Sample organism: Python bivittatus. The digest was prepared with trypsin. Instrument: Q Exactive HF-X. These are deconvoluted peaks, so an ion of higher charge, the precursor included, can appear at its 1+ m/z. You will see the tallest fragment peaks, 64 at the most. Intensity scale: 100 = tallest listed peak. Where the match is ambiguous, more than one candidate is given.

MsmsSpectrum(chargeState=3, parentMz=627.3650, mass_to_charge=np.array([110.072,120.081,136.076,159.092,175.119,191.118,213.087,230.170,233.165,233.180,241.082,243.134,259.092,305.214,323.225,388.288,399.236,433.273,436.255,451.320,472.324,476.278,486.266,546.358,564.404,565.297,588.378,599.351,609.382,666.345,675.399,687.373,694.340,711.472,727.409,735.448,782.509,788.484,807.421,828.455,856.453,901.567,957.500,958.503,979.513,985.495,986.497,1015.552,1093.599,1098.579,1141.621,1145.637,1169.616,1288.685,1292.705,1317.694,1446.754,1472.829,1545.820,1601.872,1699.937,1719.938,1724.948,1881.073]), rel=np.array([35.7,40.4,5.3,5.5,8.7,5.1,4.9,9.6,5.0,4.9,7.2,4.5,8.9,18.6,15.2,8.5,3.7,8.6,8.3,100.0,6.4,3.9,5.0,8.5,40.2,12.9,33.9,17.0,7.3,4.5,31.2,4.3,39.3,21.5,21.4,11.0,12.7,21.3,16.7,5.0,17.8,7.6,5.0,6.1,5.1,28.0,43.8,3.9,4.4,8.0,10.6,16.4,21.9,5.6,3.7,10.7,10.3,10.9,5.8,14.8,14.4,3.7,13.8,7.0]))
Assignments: 451.320 y1 +K[+304.2071] | 588.378 y2 +H | 735.448 y3 +F | 979.513 y5 +ED | 433.273 b1 +[+304.2071]-Q | 546.358 b2 +L | 675.399 b3 +E | 788.484 b4 +L | 901.567 b5 +L | 1145.637 b7 +ED | 1292.705 b8 +F | 1317.694 y8-NH3 | 110.072 immonium H | 120.081 immonium F | 305.214 intact tag
Candidates, best first:
1. [+304.2071]-QLELLEDFHK[+304.2071] [99%]
Elemental formula: C74[13C]14H140N16[15N]4O24
Calculated monoisotopic mass: 1879.0700 Da
Precursor error: +1.7 ppm
Bond coverage: 8 of 9
Protein: Phosphatidylglycerophosphatase and protein-tyrosine phosphatase 1 (PTPMT1, A0A9F2WBE3)
Precursor neutral mass: 1879.073 Da
Order not shown by the fragments: E6-D7